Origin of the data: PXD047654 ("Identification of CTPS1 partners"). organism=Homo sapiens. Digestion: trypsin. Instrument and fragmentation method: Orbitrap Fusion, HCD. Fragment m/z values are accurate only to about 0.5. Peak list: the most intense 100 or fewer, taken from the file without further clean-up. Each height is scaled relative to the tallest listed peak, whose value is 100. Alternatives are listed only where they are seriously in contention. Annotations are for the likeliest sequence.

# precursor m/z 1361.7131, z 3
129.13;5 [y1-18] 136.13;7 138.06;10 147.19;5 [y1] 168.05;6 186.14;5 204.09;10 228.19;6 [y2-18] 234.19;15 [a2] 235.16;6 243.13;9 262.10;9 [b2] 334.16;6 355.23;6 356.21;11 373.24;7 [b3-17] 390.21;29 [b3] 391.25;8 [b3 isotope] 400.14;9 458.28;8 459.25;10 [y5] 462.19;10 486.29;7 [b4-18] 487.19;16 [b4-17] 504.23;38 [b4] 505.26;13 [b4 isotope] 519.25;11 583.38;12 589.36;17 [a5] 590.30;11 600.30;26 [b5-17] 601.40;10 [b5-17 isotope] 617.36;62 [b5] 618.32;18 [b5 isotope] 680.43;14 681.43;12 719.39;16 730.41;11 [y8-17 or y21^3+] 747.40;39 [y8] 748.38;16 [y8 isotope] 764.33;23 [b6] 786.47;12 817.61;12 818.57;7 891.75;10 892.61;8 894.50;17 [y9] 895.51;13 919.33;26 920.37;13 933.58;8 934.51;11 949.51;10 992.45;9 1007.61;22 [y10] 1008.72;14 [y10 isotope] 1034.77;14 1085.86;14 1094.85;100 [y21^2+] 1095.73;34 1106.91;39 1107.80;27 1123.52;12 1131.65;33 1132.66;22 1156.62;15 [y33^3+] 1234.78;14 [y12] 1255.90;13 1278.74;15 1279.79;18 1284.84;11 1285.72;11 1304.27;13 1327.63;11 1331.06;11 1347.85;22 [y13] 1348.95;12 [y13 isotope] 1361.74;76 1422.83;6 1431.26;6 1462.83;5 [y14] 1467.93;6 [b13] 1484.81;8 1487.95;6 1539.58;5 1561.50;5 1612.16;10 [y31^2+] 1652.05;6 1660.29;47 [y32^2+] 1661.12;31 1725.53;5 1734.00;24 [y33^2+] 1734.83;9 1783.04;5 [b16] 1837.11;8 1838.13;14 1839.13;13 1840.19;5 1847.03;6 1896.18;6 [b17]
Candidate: NFQNIFPPSATLHLSN[Deamidated]IPPSVSEEDLKVLFSSNGGVVK (tentative); or NFQNIFPPSATLHLSNIPPSVSEEDLKVLFSSNGGVVK at M+1 (tentative)
Deamidation and a 13C precursor both add about 1 Da.
Taxon: Homo sapiens
Observed mass: 4082.117 Da